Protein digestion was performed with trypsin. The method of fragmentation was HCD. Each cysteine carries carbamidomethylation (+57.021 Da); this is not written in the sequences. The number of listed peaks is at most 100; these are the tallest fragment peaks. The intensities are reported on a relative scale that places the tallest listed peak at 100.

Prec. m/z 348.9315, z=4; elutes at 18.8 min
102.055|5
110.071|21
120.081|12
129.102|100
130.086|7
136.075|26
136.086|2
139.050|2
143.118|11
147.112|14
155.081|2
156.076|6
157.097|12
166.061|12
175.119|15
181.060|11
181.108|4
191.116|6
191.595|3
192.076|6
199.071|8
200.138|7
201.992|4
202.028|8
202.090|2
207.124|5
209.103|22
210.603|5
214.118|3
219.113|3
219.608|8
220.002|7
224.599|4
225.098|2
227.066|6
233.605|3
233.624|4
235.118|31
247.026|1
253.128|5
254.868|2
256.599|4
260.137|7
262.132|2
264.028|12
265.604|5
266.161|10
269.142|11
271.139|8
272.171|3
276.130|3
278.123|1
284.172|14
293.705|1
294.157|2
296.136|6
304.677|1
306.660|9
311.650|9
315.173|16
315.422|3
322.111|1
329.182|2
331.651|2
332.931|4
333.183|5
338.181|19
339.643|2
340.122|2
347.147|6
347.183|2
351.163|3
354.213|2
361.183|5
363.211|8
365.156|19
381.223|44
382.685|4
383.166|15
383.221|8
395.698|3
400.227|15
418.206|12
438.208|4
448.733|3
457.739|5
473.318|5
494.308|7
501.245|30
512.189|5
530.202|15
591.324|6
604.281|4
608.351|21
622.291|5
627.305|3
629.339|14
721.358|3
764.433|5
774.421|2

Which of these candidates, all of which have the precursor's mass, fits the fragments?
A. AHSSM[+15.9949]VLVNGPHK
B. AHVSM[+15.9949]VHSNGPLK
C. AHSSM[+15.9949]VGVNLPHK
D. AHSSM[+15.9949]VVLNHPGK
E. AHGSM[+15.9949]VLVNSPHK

Candidate C. b and y ions with a match: 10 for A, 2 for B, 14 for C, 7 for D and 5 for E.

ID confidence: firm
Peaks accounted for: {"147.112": "y1", "284.172": "y2", "381.223": "y3", "191.116": "y3^2", "494.308": "y4", "608.351": "y5", "304.677": "y5^2", "354.213": "y6^2", "764.433": "y7", "209.103": "b2", "296.136": "b3", "383.166": "b4", "530.202": "b5", "265.604": "b5^2", "129.102": "y1-H2O", "130.086": "y1-NH3", "266.161": "y2-H2O", "363.211": "y3-H2O", "591.324": "y5-NH3", "278.123": "b3-H2O", "365.156": "b4-H2O", "512.189": "b5-H2O", "256.599": "b5-H2O^2", "622.291": "b7-CH4SO", "721.358": "b8-CH4SO", "181.108": "a2", "332.931": "precursor-CH4SO^4", "271.139": "internal-GVN", "110.071": "H immonium", "333.183": "precursor-CH4SO^4 isotope"}